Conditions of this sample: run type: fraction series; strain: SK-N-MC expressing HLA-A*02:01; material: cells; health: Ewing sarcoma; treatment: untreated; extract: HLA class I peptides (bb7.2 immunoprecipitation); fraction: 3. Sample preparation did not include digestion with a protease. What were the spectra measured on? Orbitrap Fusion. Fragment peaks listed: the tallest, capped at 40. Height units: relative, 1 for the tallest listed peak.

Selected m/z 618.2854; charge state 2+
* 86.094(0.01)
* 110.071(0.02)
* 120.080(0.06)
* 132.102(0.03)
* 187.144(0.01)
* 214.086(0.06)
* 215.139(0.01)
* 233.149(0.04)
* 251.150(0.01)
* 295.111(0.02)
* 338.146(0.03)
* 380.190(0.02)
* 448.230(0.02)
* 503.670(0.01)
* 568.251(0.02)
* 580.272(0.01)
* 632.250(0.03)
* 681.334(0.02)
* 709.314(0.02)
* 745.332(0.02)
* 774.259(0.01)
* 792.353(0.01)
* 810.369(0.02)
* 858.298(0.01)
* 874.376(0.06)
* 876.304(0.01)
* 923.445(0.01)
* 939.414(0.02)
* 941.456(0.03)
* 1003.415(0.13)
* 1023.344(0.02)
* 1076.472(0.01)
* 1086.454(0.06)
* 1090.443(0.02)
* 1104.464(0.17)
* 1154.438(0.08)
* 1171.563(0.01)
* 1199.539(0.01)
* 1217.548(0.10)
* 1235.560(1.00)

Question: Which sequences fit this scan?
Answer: FM(ox)AEHLEETL
Match confidence: 99%

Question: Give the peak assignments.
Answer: 132.102 (y1) | 233.149 (y2) | 941.456 (y8) | 295.111 (b2) | 632.250 (b5) | 745.332 (b6) | 874.376 (b7) | 1003.415 (b8) | 1104.464 (b9) | 215.139 (y2-H2O) | 923.445 (y8-H2O) | 568.251 (b5-CH4SO) | 681.334 (b6-CH4SO) | 939.414 (b8-CH4SO) | 1086.454 (b9-H2O) | 1076.472 (a9) | 1235.560 (precursor) | 338.146 (int(AEH)) | 380.190 (int(EHL)) | 110.071 (immonium H) | 120.080 (immonium F)